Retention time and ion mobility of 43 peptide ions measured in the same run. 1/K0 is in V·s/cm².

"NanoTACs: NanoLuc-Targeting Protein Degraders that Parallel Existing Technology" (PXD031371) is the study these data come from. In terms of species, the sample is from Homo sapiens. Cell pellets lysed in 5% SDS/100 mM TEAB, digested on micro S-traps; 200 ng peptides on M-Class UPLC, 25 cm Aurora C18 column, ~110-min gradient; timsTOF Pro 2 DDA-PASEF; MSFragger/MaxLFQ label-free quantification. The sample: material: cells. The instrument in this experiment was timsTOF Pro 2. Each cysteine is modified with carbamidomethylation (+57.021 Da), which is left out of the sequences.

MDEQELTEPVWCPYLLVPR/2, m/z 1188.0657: 109.1 min, 1/K0 1.235
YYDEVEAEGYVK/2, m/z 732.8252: 64.5 min, 1/K0 0.967
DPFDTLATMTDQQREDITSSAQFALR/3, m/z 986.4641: 105.9 min, 1/K0 1.014
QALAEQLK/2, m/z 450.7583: 40.0 min, 1/K0 0.800
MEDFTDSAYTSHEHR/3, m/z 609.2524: 45.7 min, 1/K0 0.839
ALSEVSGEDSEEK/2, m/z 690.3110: 38.3 min, 1/K0 0.919
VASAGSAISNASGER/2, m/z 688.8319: 39.9 min, 1/K0 0.921
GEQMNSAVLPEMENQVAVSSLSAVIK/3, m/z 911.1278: 105.9 min, 1/K0 1.103
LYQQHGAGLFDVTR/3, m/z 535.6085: 64.0 min, 1/K0 0.765
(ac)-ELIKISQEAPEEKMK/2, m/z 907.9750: 97.4 min, 1/K0 1.095
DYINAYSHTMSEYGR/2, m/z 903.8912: 71.1 min, 1/K0 1.074
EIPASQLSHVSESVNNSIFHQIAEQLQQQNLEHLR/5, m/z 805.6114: 105.1 min, 1/K0 0.962
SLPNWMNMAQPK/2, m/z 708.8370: 86.5 min, 1/K0 0.990
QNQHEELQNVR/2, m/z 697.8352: 14.6 min, 1/K0 0.934
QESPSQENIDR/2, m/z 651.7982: 33.6 min, 1/K0 0.885
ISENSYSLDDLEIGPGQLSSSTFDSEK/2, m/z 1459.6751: 99.7 min, 1/K0 1.375
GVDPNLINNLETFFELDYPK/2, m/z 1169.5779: 117.8 min, 1/K0 1.242
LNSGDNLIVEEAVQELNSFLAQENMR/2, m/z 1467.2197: 118.6 min, 1/K0 1.395
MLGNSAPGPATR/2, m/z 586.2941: 40.8 min, 1/K0 0.853
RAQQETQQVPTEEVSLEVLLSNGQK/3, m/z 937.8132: 91.3 min, 1/K0 1.128
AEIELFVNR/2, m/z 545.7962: 74.9 min, 1/K0 0.854
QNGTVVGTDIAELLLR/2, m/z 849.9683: 106.7 min, 1/K0 1.083
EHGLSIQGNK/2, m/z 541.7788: 14.9 min, 1/K0 0.829
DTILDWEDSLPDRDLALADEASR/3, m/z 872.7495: 106.0 min, 1/K0 0.967
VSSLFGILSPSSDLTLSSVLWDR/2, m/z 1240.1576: 117.0 min, 1/K0 1.294
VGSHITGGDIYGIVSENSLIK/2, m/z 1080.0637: 91.9 min, 1/K0 1.164
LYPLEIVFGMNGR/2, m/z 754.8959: 108.8 min, 1/K0 0.980
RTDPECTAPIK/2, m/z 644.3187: 33.8 min, 1/K0 0.910
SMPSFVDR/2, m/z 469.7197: 56.0 min, 1/K0 0.796
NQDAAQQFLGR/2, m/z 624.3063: 55.7 min, 1/K0 0.886
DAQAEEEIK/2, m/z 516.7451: 34.6 min, 1/K0 0.838
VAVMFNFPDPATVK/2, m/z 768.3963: 96.7 min, 1/K0 1.008
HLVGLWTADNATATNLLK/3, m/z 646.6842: 91.6 min, 1/K0 0.848
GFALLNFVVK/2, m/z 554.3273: 103.6 min, 1/K0 0.857
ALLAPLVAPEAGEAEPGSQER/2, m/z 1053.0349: 86.6 min, 1/K0 1.197
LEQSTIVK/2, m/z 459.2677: 36.9 min, 1/K0 0.780
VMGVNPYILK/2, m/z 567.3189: 77.0 min, 1/K0 0.941
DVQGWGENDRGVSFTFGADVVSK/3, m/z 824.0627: 92.9 min, 1/K0 0.922
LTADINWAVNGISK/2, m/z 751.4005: 87.9 min, 1/K0 0.986
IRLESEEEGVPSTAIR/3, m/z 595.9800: 61.9 min, 1/K0 0.804
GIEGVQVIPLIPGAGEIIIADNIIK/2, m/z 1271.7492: 115.8 min, 1/K0 1.294
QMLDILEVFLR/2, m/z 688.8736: 116.8 min, 1/K0 0.956
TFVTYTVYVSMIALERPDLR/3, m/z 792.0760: 109.8 min, 1/K0 1.008